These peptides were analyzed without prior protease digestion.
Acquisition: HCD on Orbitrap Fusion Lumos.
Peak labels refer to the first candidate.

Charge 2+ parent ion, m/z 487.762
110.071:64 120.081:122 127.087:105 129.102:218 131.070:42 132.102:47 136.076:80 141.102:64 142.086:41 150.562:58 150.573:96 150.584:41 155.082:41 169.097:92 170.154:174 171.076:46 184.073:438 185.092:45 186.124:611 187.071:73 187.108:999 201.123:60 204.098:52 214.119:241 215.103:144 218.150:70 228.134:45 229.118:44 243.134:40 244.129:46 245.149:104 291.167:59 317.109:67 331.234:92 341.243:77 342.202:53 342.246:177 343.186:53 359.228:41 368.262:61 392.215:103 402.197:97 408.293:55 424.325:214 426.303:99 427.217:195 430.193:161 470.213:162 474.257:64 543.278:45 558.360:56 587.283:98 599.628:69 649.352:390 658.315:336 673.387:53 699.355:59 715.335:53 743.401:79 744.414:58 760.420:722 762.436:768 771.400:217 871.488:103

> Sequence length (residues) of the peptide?
Number of residues: 9.

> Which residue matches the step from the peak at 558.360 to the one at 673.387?
A difference of 115.027 is observed; it matches aspartate (D), residue mass 115.027.

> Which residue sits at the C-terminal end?
Lysine, K.

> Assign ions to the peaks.
218.150 -> y2; 331.234 -> y3; 558.360 -> y5; 673.387 -> y6; 760.420 -> y7; 215.103 -> b2; 129.102 -> y1-H2O; 201.123 -> y2-NH3; 187.108 -> a2; 317.109 -> SDN internal; 430.193 -> SDNI internal

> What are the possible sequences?
DVSDNIIAK
How sure: very high, 99%
Probably co-isolated: NVIGTVTSGK [z=2] - 214.119 -> b2; 291.167 -> y3; 392.215 -> y4; 649.352 -> y7; 762.436 -> y8